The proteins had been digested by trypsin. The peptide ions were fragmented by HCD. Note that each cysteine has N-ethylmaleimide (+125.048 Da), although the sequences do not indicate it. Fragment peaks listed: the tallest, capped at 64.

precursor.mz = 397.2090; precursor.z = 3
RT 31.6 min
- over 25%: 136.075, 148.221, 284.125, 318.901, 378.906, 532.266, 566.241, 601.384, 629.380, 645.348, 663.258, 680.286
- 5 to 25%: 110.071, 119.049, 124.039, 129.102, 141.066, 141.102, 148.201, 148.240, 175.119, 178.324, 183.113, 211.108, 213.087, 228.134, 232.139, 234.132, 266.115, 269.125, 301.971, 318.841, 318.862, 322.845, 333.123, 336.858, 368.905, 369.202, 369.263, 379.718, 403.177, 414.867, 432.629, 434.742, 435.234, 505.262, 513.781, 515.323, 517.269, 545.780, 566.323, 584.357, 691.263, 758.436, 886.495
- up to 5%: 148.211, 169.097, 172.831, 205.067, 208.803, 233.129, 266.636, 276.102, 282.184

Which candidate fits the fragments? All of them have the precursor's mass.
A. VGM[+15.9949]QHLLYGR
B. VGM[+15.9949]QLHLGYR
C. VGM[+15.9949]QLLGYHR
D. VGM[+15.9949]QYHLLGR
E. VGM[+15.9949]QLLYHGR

E
Matched b and y ion counts: 7 for A, 7 for B, 9 for C, 7 for D and 11 for E.

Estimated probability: 0.99
Peak assignments: 175.12 is y1+, 232.14 is y2+, 369.20 is y3+, 532.27 is y4+, 266.64 is y4++, 645.35 is y5+, 758.44 is y6+, 379.72 is y6++, 886.50 is y7+, 517.27 is y8++, 545.78 is y9++, 435.23 is y7-NH3++, 513.78 is y9-CH4SO++, 129.10 is a2+, 333.12 is internal GM[+15.9949]Q, 110.07 is imm H, 136.08 is imm Y